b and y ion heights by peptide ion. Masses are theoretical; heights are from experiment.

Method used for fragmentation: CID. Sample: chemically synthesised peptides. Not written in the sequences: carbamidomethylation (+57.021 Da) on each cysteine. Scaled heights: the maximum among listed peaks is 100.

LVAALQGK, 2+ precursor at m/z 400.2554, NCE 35
{213.160, 32%} "b2"; {284.197, 4%} "b3"; {332.193, 2%} "y3"; {355.234, 3%} "b4"; {445.277, 5%} "y4"; {468.318, 1%} "b5"; {516.314, 7%} "y5"; {587.351, 100%} "y6"; {686.420, 2%} "y7"

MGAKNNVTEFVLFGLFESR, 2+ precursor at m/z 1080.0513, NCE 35
{388.201, 7%} "b4"; {502.244, 8%} "b5"; {538.262, 9%} "y4"; {616.287, 12%} "b6"; {651.346, 4%} "y5"; {652.837, 7%} "b12++"; {672.353, 7%} "y11++"; {708.367, 45%} "y6"; {715.356, 15%} "b7"; {722.877, 4%} "y12++"
{754.882, 5%} "b14++"; {772.411, 5%} "y13++"; {811.424, 3%} "b15++"; {816.403, 9%} "b8"; {829.433, 1%} "y14++"; {855.436, 43%} "y7"; {884.958, 8%} "b16++"; {886.454, 7%} "y15++"; {945.446, 15%} "b9"; {949.479, 9%} "b17++"
{950.502, 26%} "y16++"; {968.520, 62%} "y8"; {986.020, 26%} "y17++"; {1067.588, 47%} "y9"; {1092.514, 8%} "b10"; {1191.583, 32%} "b11"; {1214.657, 55%} "y10"; {1304.667, 23%} "b12"; {1343.699, 32%} "y11"; {1444.747, 100%} "y12"
{1451.735, 35%} "b13"; {1508.757, 8%} "b14"; {1543.816, 19%} "y13"; {1621.841, 5%} "b15"; {1657.858, 26%} "y14"; {1768.909, 4%} "b16"; {1771.901, 26%} "y15"; {1897.952, 8%} "b17"; {1984.984, 7%} "b18"

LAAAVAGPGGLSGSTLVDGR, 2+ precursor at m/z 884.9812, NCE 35
{256.166, 1%} "b3"; {327.203, 6%} "b4"; {347.167, 11%} "y3"; {426.271, 11%} "b5"; {446.236, 7%} "y4"; {497.308, 16%} "b6"; {554.330, 16%} "b7"; {559.320, 6%} "y5"; {608.320, 4%} "y13++"; {636.831, 8%} "y14++"
{660.367, 7%} "y6"; {672.349, 10%} "y15++"; {708.404, 5%} "b9"; {721.884, 10%} "y16++"; {747.400, 7%} "y7"; {757.402, 8%} "y17++"; {765.425, 6%} "b10"; {792.921, 9%} "y18++"; {804.421, 24%} "y8"; {891.453, 20%} "y9"
{965.541, 8%} "b12"; {1004.537, 10%} "y10"; {1022.563, 3%} "b13"; {1061.559, 15%} "y11"; {1109.595, 3%} "b14"; {1118.580, 5%} "y12"; {1210.643, 3%} "b15"; {1215.633, 88%} "y13"; {1272.654, 100%} "y14"; {1323.727, 6%} "b16"
{1343.691, 61%} "y15"; {1422.795, 11%} "b17"; {1442.760, 7%} "y16"; {1537.822, 5%} "b18"

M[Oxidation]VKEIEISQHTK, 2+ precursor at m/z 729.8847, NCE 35
{247.111, 10%} "b2"; {248.160, 10%} "y2"; {357.201, 6%} "y6++"; {375.206, 16%} "b3"; {385.219, 23%} "y3"; {478.264, 6%} "y8++"; {504.249, 32%} "b4"; {513.278, 16%} "y4"; {542.785, 10%} "y9++"; {600.310, 81%} "y5"
{606.833, 100%} "y10++"; {617.333, 61%} "b5"; {656.832, 90%} "b11++"; {713.394, 81%} "y6"; {746.375, 23%} "b6"; {842.437, 87%} "y7"; {859.459, 29%} "b7"; {946.491, 10%} "b8"; {955.521, 84%} "y8"; {1074.550, 19%} "b9"
{1084.563, 94%} "y9"; {1211.609, 13%} "b10"; {1212.658, 32%} "y10"

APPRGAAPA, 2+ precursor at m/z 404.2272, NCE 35
{169.097, 10%} "b2"; {187.108, 59%} "y2"; {258.145, 5%} "y3"; {275.658, 2%} "b6++"; {311.177, 32%} "b7++"; {320.182, 3%} "y7++"; {329.182, 2%} "y4"; {359.703, 30%} "b8++"; {368.709, 36%} "y8++"; {386.203, 100%} "y5"
{422.251, 12%} "b4"; {542.305, 4%} "y6"; {550.310, 6%} "b6"; {621.347, 74%} "b7"; {639.357, 40%} "y7"; {736.410, 2%} "y8"

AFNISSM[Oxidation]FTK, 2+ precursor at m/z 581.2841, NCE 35
{219.113, 9%} "b2"; {248.160, 3%} "y2"; {333.156, 23%} "b3"; {395.229, 6%} "y3"; {446.240, 34%} "b4"; {472.231, 13%} "y8++"; {533.272, 10%} "b5"; {542.264, 5%} "y4"; {545.766, 3%} "y9++"; {620.304, 2%} "b6"
{629.296, 22%} "y5"; {716.328, 100%} "y6"; {767.339, 4%} "b7"; {829.412, 24%} "y7"; {914.408, 4%} "b8"; {943.455, 38%} "y8"; {1015.455, 11%} "b9"

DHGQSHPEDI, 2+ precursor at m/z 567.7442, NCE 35
{247.129, 4%} "y2"; {253.093, 6%} "b2"; {263.106, 6%} "b5++"; {310.115, 2%} "b3"; {438.173, 6%} "b4"; {444.683, 25%} "b8++"; {473.224, 100%} "y4"; {502.197, 88%} "b9++"; {510.231, 37%} "y9++"; {525.205, 8%} "b5"
{610.283, 6%} "y5"; {662.264, 56%} "b6"; {697.315, 12%} "y6"; {759.317, 8%} "b7"; {825.374, 6%} "y7"; {882.395, 50%} "y8"; {888.359, 4%} "b8"; {1019.454, 2%} "y9"

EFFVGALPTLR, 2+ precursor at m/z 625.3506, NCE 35
{277.118, 6%} "b2"; {389.251, 2%} "y3"; {413.761, 3%} "y8++"; {424.187, 18%} "b3"; {486.303, 86%} "y4"; {487.295, 25%} "y9++"; {523.255, 26%} "b4"; {560.829, 9%} "y10++"; {580.277, 13%} "b5"; {599.388, 44%} "y5"
{651.314, 13%} "b6"; {670.425, 18%} "y6"; {727.446, 100%} "y7"; {764.398, 33%} "b7"; {826.515, 25%} "y8"; {973.583, 14%} "y9"

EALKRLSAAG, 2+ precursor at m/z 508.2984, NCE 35
{201.087, 17%} "b2"; {314.171, 17%} "b3"; {351.716, 17%} "y7++"; {399.745, 17%} "b7++"; {408.259, 100%} "y8++"; {418.230, 25%} "y5"; {435.264, 42%} "b8++"; {442.266, 33%} "b4"; {443.777, 100%} "y9++"; {470.782, 58%} "b9++"
{574.331, 75%} "y6"; {598.367, 8%} "b5"; {702.426, 58%} "y7"; {711.451, 17%} "b6"; {798.483, 17%} "b7"; {815.510, 33%} "y8"; {869.520, 8%} "b8"